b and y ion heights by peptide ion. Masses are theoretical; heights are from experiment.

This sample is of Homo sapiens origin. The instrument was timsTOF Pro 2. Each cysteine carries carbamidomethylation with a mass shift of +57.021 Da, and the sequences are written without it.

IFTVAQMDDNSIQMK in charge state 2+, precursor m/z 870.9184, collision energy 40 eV
261.160|27 b2
362.207|100 b3
406.212|44 y3
461.276|52 b4
519.296|24 y4
532.313|47 b5
606.328|42 y5
660.372|10 b6
720.371|33 y6
791.412|24 b7
835.398|23 y7
950.425|67 y8
1081.465|58 y9
1209.524|25 y10
1222.541|35 b11
1280.561|45 y11
1379.629|42 y12
1463.683|61 b13
1480.677|13 y13

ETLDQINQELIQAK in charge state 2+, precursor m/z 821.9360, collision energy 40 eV
218.150|37 y2
231.098|44 b2
344.182|36 b3
346.208|30 y3
459.209|33 b4
459.293|46 y4
572.377|68 y5
587.267|21 b5
700.351|31 b6
701.419|40 y6
814.394|29 b7
829.478|17 y7
942.453|31 b8
943.521|100 y8
1056.605|26 y9
1071.495|31 b9
1184.579|18 b10
1184.663|26 y10
1297.663|15 b11
1299.690|40 y11
1412.774|9 y12
1496.759|15 b13

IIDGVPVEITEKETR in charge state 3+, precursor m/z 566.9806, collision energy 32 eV
227.175|61 b2
342.202|7 b3
399.224|34 b4
438.743|67 y7^2
503.264|41 y8^2
533.304|17 y4
552.798|31 y9^2
601.325|100 y10^2
650.859|33 y11^2
662.347|39 y5
763.394|39 y6
793.425|37 y14^2
876.479|50 y7
1005.521|73 y8
1104.589|34 y9
1201.642|31 y10

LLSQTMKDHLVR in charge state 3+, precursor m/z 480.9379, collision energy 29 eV
384.230|100 y6^2
387.271|41 y3
524.330|23 y4
564.303|82 y9^2
607.819|28 y10^2
639.357|23 y5
767.452|11 y6
999.540|43 y8
1127.599|49 y9

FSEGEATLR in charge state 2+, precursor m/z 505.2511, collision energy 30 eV
364.150|53 b3
389.251|56 y3
460.288|100 y4
589.330|46 y5
646.352|75 y6
775.394|88 y7
862.427|59 y8

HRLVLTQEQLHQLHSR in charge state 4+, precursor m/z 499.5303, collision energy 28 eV
262.151|45 y2
294.167|42 b2
389.209|67 y6^2
407.251|44 b3
445.751|69 y7^2
489.280|100 b8^2
506.320|45 b4
509.781|69 y8^2
512.294|83 y4
553.309|64 b9^2
619.404|57 b5
640.353|66 y5
777.411|78 y6
848.510|12 b7
890.495|12 y7
1018.554|45 y8

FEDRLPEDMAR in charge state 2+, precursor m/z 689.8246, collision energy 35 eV
377.197|51 y3
392.145|35 b3
492.223|100 y4
548.246|23 b4
718.319|35 y6
831.403|11 y7
887.426|27 b7
1002.453|17 b8
1133.493|9 b9
1204.530|25 b10

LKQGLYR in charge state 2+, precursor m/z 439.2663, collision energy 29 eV
175.119|3 y1
242.186|11 b2
338.182|13 y2
370.245|19 b3
427.266|23 b4
451.266|18 y3
508.288|80 y4
636.346|100 y5
764.441|15 y6

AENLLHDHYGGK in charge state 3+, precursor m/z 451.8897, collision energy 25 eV
261.156|21 y3
407.186|54 y7^2
424.219|31 y4
463.728|54 y8^2
561.278|23 y5
577.291|100 y10^2
676.305|24 y6
813.364|65 y7
926.448|19 y8
930.443|12 b8

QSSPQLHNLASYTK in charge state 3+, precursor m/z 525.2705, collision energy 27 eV
248.160|60 y2
411.224|34 y3
467.243|67 y8^2
498.256|88 y4
523.785|76 y9^2
569.293|100 y5
587.814|77 y10^2
636.341|59 y11^2
679.857|41 y12^2
682.377|77 y6
723.373|75 y13^2
796.420|12 y7
1046.563|84 y9

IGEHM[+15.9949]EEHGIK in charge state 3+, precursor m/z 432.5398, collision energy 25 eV
260.197|42 y2
317.218|15 y3
437.214|39 b4
454.277|40 y4
490.201|50 b8^2
498.732|35 y8^2
518.711|8 b9^2
563.253|57 y9^2
583.320|7 y5
584.250|10 b5
591.764|100 y10^2
712.362|28 y6
842.335|26 b7
859.398|30 y7
996.457|29 y8
1036.415|18 b9

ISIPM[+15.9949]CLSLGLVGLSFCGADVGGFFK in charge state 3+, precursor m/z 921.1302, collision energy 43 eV
558.296|78 b5
654.361|100 y6
831.410|46 b7
840.425|19 y8
897.446|24 y9
922.474|44 y18^2
1057.477|80 y10
1201.632|66 b11
1291.578|37 y12
1300.700|20 b12
1357.722|19 b13